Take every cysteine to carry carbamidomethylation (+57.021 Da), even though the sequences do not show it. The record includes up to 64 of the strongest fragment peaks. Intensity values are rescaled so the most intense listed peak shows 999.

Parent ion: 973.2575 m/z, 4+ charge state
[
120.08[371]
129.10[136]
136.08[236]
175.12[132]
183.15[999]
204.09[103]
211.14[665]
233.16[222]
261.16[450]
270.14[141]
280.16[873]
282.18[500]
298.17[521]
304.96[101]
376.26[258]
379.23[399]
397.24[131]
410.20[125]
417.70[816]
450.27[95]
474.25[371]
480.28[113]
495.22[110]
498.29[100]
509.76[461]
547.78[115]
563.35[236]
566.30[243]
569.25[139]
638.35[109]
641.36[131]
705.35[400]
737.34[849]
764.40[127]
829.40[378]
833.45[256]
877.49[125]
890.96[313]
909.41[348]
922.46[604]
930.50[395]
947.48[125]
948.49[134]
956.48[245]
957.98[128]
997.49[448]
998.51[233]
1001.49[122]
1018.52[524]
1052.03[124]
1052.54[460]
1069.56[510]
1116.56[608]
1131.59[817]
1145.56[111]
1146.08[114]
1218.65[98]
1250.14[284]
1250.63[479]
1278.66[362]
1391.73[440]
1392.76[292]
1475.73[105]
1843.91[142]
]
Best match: IFPPESSAPAPLALPLSVTSAPTAVNSSAPADKPLSNM[Oxidation]K 0.90
PTMs: oxidation on M38
Calculated monoisotopic mass: 3889.0183 Da
Intensity explained: 49%
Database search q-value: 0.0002
Observed mass: 3889.001 Da
Peak assignments:
[
120.08[371] [immonium F]
129.10[136] [y_1-H2O]
136.08[236] [n/a]
175.12[132] [n/a]
183.15[999] [n/a]
204.09[103] [n/a]
211.14[665] [n/a]
233.16[222] [a_2]
261.16[450] [b_2]
270.14[141] [internal APT]
280.16[873] [internal PLS-H2O]
282.18[500] [internal APL]
298.17[521] [internal PLS]
304.96[101] [n/a]
376.26[258] [n/a]
379.23[399] [internal PAPL]
397.24[131] [internal PLSV]
410.20[125] [n/a]
417.70[816] [n/a]
450.27[95] [internal PAPLA]
474.25[371] [n/a]
480.28[113] [n/a]
495.22[110] [y_4]
498.29[100] [internal PLSVT]
509.76[461] [n/a]
547.78[115] [n/a]
563.35[236] [internal PAPLAL]
566.30[243] [b_5-H2O]
569.25[139] [internal PPESSA]
638.35[109] [n/a]
641.36[131] [y_6-CH4SO]
705.35[400] [y_6]
737.34[849] [n/a]
764.40[127] [n/a]
829.40[378] [b_8]
833.45[256] [y_7]
877.49[125] [n/a]
890.96[313] [n/a]
909.41[348] [n/a]
922.46[604] [y_18^2]
930.50[395] [n/a]
947.48[125] [n/a]
948.49[134] [y_8]
956.48[245] [n/a]
957.98[128] [y_19^2]
997.49[448] [b_10]
998.51[233] [n/a]
1001.49[122] [y_20^2]
1018.52[524] [n/a]
1052.03[124] [y_21^2]
1052.54[460] [n/a]
1069.56[510] [n/a]
1116.56[608] [y_10]
1131.59[817] [n/a]
1145.56[111] [n/a]
1146.08[114] [n/a]
1218.65[98] [n/a]
1250.14[284] [y_25^2]
1250.63[479] [y_25^2 iso1]
1278.66[362] [b_13]
1391.73[440] [b_14]
1392.76[292] [n/a]
1475.73[105] [y_14]
1843.91[142] [y_18]
]

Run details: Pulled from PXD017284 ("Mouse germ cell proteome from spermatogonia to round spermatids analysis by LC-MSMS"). The sample originates from Mus musculus. Sample details: material: male germ cells; fraction: fraction 5. Digestion protease: trypsin. For these measurements the instrument was Q Exactive HF and fragmentation was done by HCD.